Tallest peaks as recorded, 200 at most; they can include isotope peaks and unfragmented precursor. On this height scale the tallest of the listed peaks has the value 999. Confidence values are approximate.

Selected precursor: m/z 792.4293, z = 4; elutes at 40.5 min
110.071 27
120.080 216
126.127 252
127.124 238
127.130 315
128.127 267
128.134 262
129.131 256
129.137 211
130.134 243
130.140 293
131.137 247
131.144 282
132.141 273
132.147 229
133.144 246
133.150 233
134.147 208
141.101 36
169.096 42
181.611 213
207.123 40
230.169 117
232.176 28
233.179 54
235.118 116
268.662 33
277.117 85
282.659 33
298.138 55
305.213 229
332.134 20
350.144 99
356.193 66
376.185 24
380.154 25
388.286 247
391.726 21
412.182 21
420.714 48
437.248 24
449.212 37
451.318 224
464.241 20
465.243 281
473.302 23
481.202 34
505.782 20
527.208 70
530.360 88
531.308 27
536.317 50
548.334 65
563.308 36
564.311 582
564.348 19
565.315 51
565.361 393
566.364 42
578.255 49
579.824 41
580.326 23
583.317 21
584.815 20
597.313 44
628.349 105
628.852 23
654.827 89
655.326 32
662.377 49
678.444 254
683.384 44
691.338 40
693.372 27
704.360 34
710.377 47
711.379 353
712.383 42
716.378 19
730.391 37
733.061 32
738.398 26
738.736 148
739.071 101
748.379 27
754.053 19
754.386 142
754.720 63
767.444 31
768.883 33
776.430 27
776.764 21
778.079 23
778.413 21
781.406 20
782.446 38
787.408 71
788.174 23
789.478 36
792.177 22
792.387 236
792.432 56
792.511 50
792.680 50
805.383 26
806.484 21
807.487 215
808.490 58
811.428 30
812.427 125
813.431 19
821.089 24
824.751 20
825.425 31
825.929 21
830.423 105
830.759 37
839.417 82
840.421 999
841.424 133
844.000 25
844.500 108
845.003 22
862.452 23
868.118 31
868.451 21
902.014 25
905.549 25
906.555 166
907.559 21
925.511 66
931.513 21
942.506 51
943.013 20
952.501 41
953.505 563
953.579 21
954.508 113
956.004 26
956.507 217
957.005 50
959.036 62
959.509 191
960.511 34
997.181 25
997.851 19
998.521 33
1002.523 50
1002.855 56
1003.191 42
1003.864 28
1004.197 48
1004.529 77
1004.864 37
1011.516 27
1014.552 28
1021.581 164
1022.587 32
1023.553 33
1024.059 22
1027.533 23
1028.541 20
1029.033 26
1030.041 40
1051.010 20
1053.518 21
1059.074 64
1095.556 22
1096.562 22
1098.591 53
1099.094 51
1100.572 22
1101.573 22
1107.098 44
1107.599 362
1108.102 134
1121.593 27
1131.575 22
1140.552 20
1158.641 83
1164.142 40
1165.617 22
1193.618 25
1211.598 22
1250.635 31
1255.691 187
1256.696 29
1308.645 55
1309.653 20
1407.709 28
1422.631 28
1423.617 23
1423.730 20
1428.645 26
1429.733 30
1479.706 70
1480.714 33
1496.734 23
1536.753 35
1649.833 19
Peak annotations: y1 at 451.32, y2 at 565.36, y3 at 678.44, y4 at 807.49, y5 at 906.56, y6 at 1021.58, y7 at 1158.64, y7 2+ at 579.82, y8 at 1255.69, y8 2+ at 628.35, y9 2+ at 844.50, y10 2+ at 902.01, y11 2+ at 959.04, y12 2+ at 1023.55, y13 2+ at 1059.07, y14 2+ at 1107.60, y14 3+ at 738.74, y15 2+ at 1164.14, y15 3+ at 776.43, b1 at 465.24, b2 at 564.31, b3 at 711.38, b4 at 840.42, b5 at 953.51, b7 at 1121.59, b8 at 1250.64, b10 at 1479.71, b11 2+ at 956.51, b14 3+ at 754.39, b15 3+ at 787.41, b16 3+ at 830.42, b17 3+ at 868.12, y2-NH3 at 548.33, y4-H2O at 789.48, y12-H2O 2+ at 1014.55, y14-H2O 2+ at 1098.59, b3-H2O at 693.37, a1 at 437.25, a2 at 536.32, a3 at 683.38, a4 at 812.43, a5 at 925.51, prec-NH3 4+ at 788.17, prec 4+ at 792.43, int(PA-CO) at 141.10, int(PA) at 169.10, int(PH-CO) at 207.12, int(PH) at 235.12, int(FE) at 277.12, int(PAE) at 298.14, int(PHD) at 350.14, int(VFE) at 376.19, int(PAEN) at 412.18, int(PHDV) at 449.21, int(HDVE) at 481.20, int(PAEND) at 527.21, int(K(tmtpro)P) at 530.36, int(PHDVE) at 578.26, int(NDK(tmtpro)) at 662.38, int(PHDVEI) at 691.34, int(DK(tmtpro)PH) at 782.45, int(PAENDK(tmtpro)) at 959.51, H immonium at 110.07, F immonium at 120.08, tag ion at 305.21, reporter at 126.13, reporter at 127.12, reporter at 127.13, reporter at 128.13, reporter at 128.13, reporter at 129.13, reporter at 129.14, reporter at 130.13, reporter at 130.14, reporter at 131.14, reporter at 131.14, reporter at 132.14, reporter at 132.15, reporter at 133.14, reporter at 133.15, reporter at 134.15, b2 13C at 565.32, y2 13C at 566.36, y7 2+ 13C at 580.33, y8 2+ 13C at 628.85, b3 13C at 712.38, y14 3+ 13C at 739.07, b14 3+ 13C at 754.72, y15 3+ 13C at 776.76, prec 4+ 13C at 792.68, y4 13C at 808.49, a4 13C at 813.43, b16 3+ 13C at 830.76, b4 13C at 841.42, y9 2+ 13C at 845.00, b17 3+ 13C at 868.45, y5 13C at 907.56, b5 13C at 954.51, b11 2+ 13C at 957.01, int(PAENDK(tmtpro)) 13C at 960.51, y6 13C at 1022.59, y12 2+ 13C at 1024.06, y14-H2O 2+ 13C at 1099.09, y14 2+ 13C at 1108.10, y8 13C at 1256.70, b10 13C at 1480.71
First choice: (tmtpro)-C(cam)VFELPAENDK(tmtpro)PHDVEINK(tmtpro) (secure, 99%)
Precursor mass error: -2.2 ppm
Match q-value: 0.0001
Source protein: Vesicle-associated membrane protein-associated protein B/C (VAPB, O95292)
Location: 121-139
Organism: Homo sapiens
Observed mass: 3165.688 Da

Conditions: Taxonomy: Homo sapiens. The sample: material: Merkel cell carcinoma cells. The peptides result from digestion with trypsin. Run on Orbitrap Eclipse, fragmented with HCD.